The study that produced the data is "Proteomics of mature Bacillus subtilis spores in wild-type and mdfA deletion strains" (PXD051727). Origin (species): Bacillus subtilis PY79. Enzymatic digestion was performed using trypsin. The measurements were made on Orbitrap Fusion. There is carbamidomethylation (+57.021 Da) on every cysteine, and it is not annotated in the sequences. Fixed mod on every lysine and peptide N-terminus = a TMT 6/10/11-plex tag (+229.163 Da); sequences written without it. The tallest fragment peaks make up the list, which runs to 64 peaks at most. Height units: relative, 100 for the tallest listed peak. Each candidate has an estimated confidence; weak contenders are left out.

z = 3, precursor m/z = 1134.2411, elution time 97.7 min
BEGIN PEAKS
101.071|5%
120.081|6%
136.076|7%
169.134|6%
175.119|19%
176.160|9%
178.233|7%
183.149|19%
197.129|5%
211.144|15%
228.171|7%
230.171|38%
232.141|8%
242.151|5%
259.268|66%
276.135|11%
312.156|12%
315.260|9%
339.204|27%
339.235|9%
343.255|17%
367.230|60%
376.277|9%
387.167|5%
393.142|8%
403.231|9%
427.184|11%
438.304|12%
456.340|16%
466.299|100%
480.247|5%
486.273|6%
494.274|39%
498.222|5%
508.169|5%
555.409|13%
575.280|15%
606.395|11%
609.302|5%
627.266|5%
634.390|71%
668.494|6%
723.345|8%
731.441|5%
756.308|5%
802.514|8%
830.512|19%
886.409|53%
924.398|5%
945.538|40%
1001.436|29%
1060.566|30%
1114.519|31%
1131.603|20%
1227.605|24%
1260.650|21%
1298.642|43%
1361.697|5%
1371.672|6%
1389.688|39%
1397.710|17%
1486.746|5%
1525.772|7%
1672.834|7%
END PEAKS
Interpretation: HVPAPVDN[Deamidated]AEEPLQFQVALLDYNDYVGR as its M+1 isotope
Est. probability: 90%
Theoretical neutral mass: 3398.6986 Da
Explained intensity: 83%
Backbone bonds with an ion: 24 of 27
Order not shown by the fragments: P3-A4, L13-Q14, Y25-V26
Fragment annotation:
BEGIN PEAKS
101.071|5% (Imm-Q)
120.081|6% (Imm-F)
136.076|7% (Imm-Y)
169.134|6% (VP-28 internal)
175.119|19% (y1)
176.160|9% (?)
178.233|7% (?)
183.149|19% (PL-28 internal)
197.129|5% (VP internal)
211.144|15% (PL internal)
228.171|7% (?)
230.171|38% (cleaved tag)
232.141|8% (y2)
242.151|5% (LQ internal)
259.268|66% (?)
276.135|11% (QF internal)
312.156|12% (PVD internal)
315.260|9% (?)
339.204|27% (PLQ internal)
339.235|9% (a1)
343.255|17% (?)
367.230|60% (b1)
376.277|9% (?)
387.167|5% (?)
393.142|8% (DYN internal)
403.231|9% (?)
427.184|11% (PVDN[Deamidated] internal)
438.304|12% (a2)
456.340|16% (?)
466.299|100% (b2)
480.247|5% (PAPVD internal)
486.273|6% (PLQF internal)
494.274|39% (y4)
498.222|5% (PVDN[Deamidated]A internal)
508.169|5% (DYND internal)
555.409|13% (?)
575.280|15% (?)
606.395|11% (a4)
609.302|5% (y5)
627.266|5% (PVDN[Deamidated]AE internal)
634.390|71% (b4)
668.494|6% (?)
723.345|8% (y6)
731.441|5% (b5)
756.308|5% (?)
802.514|8% (a6)
830.512|19% (b6)
886.409|53% (y7)
924.398|5% (?)
945.538|40% (b7)
1001.436|29% (y8)
1060.566|30% (b8)
1114.519|31% (y9)
1131.603|20% (b9)
1227.605|24% (y10)
1260.650|21% (b10)
1298.642|43% (y11)
1361.697|5% (a11)
1371.672|6% (b11-18)
1389.688|39% (b11)
1397.710|17% (y12)
1486.746|5% (b12)
1525.772|7% (y13)
1672.834|7% (y14)
END PEAKS